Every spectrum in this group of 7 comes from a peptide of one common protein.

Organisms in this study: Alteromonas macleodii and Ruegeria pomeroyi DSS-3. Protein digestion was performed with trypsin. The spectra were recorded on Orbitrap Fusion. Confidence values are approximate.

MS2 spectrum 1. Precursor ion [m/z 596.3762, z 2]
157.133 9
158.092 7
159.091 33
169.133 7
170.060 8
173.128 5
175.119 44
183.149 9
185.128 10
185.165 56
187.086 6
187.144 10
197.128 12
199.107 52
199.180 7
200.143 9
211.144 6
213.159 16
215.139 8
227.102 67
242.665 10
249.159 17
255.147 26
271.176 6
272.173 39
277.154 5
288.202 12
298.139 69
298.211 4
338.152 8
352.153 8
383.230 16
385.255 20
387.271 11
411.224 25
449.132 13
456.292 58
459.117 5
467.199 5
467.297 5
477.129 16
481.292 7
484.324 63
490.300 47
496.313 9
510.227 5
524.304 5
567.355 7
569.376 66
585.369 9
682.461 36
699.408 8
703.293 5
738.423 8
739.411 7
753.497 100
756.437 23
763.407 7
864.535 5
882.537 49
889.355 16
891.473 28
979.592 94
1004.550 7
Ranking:
  VIPEALLALPR | 99%
Fragment annotation: 157.133 (int AL-CO); 158.092 (y1-NH3); 175.119 (y1); 183.149 (int IP-CO); 185.128 (int AL); 185.165 (a2); 199.107 (int PE-CO); 211.144 (int IP); 213.159 (b2); 227.102 (int PE); 255.147 (y2-NH3); 272.173 (y2); 298.139 (int PEA); 298.211 (int ALL); 385.255 (y3); 411.224 (int IPEA); 456.292 (y4); 481.292 (y9-H2O++); 490.300 (y9++); 524.304 (int PEALL); 569.376 (y5); 682.461 (y6); 753.497 (y7); 864.535 (y8-H2O); 882.537 (y8); 979.592 (y9)

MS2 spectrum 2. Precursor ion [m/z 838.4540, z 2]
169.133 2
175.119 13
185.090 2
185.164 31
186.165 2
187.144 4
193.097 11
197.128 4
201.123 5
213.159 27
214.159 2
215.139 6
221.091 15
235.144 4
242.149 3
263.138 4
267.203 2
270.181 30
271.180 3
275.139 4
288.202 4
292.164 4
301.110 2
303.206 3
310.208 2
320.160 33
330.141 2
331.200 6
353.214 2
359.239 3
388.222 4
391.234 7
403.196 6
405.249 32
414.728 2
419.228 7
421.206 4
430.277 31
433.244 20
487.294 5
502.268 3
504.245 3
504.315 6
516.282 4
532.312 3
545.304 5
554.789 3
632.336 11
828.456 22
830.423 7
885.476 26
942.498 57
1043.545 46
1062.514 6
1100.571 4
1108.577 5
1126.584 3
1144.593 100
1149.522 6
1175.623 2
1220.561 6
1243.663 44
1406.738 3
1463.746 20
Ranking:
  LVGYVTTGGPVSDAALR | 99%
Fragment annotation: 169.133 (int PV-CO); 175.119 (y1); 185.164 (a2); 193.097 (int GY-CO); 197.128 (int PV); 201.123 (int VT); 213.159 (b2); 221.091 (int GY); 235.144 (int YV-CO); 263.138 (int YV); 270.181 (b3); 288.202 (y2); 320.160 (int VGY); 359.239 (y3); 405.249 (a4); 414.728 (y8++); 419.228 (int VGYV); 421.206 (int GYVT); 430.277 (y4); 433.244 (b4); 504.315 (a5); 532.312 (b5); 545.304 (y5); 632.336 (y6); 828.456 (y8); 885.476 (y9); 942.498 (y10); 1043.545 (y11); 1126.584 (y12-H2O); 1144.593 (y12); 1243.663 (y13); 1463.746 (y15)

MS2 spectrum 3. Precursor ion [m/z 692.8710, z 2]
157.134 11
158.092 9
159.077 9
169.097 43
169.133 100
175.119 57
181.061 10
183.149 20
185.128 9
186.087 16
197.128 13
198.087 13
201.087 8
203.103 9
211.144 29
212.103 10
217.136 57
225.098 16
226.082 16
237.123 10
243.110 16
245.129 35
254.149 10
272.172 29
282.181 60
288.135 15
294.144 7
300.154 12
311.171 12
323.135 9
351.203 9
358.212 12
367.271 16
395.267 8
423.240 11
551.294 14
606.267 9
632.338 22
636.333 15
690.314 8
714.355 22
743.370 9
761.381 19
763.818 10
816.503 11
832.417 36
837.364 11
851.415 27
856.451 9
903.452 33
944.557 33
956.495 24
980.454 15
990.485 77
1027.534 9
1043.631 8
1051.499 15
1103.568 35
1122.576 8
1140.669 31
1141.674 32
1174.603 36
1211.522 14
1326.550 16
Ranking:
  LPALSAAESAALDR | 90%
Fragment annotation: 158.092 (y1-NH3); 175.119 (y1); 183.149 (a2); 211.144 (b2); 282.181 (b3); 300.154 (int ALD); 367.271 (a4); 395.267 (b4); 632.338 (y6); 636.333 (y13++); 743.370 (y7-H2O); 761.381 (y7); 832.417 (y8); 903.452 (y9); 990.485 (y10); 1103.568 (y11); 1174.603 (y12)

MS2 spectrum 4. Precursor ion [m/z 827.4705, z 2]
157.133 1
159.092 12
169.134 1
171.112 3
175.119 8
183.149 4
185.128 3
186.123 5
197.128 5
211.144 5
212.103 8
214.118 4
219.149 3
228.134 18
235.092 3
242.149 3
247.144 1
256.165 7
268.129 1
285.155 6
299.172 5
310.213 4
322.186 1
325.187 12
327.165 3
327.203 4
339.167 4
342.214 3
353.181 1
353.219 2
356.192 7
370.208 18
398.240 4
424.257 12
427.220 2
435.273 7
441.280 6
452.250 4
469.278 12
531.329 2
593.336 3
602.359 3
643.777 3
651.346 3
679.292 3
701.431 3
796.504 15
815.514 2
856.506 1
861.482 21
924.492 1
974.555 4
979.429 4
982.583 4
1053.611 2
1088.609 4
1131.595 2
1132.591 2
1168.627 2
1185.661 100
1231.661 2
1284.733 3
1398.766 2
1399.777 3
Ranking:
  AALNVPNLPITDIFR | 99%
Fragment annotation: 157.133 (int AL-CO); 169.134 (int VP-CO); 175.119 (y1); 183.149 (int LP-CO); 185.128 (int AL); 186.123 (int NV-CO); 197.128 (int VP); 211.144 (int LP); 212.103 (int PN); 214.118 (int NV); 228.134 (int LN); 256.165 (b3); 299.172 (int ALN); 322.186 (y2); 325.187 (int PNL); 327.203 (int LNV); 342.214 (a4); 353.181 (b4-NH3); 370.208 (b4); 398.240 (int ALNV); 424.257 (int LNVP); 427.220 (int PITD); 435.273 (y3); 441.280 (a5); 452.250 (b5-NH3); 469.278 (b5); 593.336 (y10++); 651.346 (y5); 861.482 (y7); 1088.609 (y9); 1168.627 (y10-NH3); 1185.661 (y10); 1284.733 (y11); 1398.766 (y12); 1399.777 (y12 iso1)

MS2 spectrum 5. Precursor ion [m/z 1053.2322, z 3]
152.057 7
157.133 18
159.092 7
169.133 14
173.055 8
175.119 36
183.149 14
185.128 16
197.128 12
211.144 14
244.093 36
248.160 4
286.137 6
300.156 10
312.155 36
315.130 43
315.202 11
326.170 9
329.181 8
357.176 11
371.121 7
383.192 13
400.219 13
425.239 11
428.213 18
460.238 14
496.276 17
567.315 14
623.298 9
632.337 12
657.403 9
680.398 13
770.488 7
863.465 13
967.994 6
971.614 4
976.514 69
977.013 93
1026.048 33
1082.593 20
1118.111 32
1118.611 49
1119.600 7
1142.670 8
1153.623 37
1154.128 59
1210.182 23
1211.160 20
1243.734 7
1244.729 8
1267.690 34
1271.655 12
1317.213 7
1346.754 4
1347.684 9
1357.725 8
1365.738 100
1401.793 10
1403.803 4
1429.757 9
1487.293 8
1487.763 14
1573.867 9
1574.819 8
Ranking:
  ALDGAPVDLAALVPEGQRLPALSAAESAALDR | 99%
Fragment annotation: 157.133 (a2); 169.133 (int PV-CO); 173.055 (int DG); 175.119 (y1); 183.149 (int LP-CO); 185.128 (b2); 197.128 (int PV); 211.144 (int LP); 244.093 (int DGA); 286.137 (int LDG); 300.156 (b3); 312.155 (int PVD); 315.130 (int EGQ); 326.170 (int VPE); 329.181 (a4); 357.176 (b4); 383.192 (int APVD); 400.219 (a5); 425.239 (int PVDL); 428.213 (b5); 496.276 (int PVDLA); 567.315 (int PVDLAA); 632.337 (y6); 863.465 (y17++); 967.994 (y19-NH3++); 976.514 (y19++); 977.013 (y19++ iso1); 1026.048 (y20++); 1082.593 (y21++); 1118.111 (y22++); 1118.611 (y22++ iso1); 1119.600 (b23-NH3++); 1153.623 (y23++); 1154.128 (y23++ iso1); 1210.182 (y24++); 1267.690 (y25++); 1271.655 (y13); 1317.213 (y26++); 1365.738 (y27++); 1429.757 (y29++); 1487.293 (y30++)

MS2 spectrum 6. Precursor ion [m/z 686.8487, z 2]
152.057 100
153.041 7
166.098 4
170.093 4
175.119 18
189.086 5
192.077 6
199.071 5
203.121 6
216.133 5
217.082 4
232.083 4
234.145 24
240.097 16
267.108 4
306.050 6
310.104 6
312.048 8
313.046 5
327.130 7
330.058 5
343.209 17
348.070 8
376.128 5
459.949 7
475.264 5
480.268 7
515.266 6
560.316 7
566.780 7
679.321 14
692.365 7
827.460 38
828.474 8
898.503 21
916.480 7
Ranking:
  AGSC[+57.0215]VAPLHHPAR | 99%
Fragment annotation: 175.119 (y1); 343.209 (y3); 376.128 (b4); 480.268 (y4); 827.460 (y7); 898.503 (y8)

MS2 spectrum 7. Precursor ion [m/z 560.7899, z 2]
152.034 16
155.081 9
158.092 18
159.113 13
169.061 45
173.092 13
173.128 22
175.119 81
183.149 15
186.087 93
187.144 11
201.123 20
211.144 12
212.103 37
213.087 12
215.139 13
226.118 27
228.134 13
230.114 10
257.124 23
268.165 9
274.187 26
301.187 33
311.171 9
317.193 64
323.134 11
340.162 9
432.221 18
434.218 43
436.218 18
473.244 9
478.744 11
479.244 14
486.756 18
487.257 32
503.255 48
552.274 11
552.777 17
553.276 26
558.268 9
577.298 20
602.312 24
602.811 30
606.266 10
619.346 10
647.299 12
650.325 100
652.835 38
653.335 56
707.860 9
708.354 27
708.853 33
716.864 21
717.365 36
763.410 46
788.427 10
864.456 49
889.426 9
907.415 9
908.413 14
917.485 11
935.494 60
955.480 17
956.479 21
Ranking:
  GQATLFADAAR | 99%
Fragment annotation: 155.081 (int AT-H2O); 158.092 (a2); 169.061 (b2-NH3); 173.092 (int AT); 175.119 (y1); 186.087 (b2); 187.144 (int TL-CO); 215.139 (int TL); 257.124 (b3); 317.193 (y3); 340.162 (b4-H2O); 432.221 (y4); 503.255 (y5); 552.274 (prec-NH3++); 650.325 (y6); 763.410 (y7); 864.456 (y8); 917.485 (y9-H2O); 935.494 (y9)

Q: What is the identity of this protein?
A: Non-ribosomal peptide synthetase (SPO0847, Q5LV55, Ruegeria pomeroyi).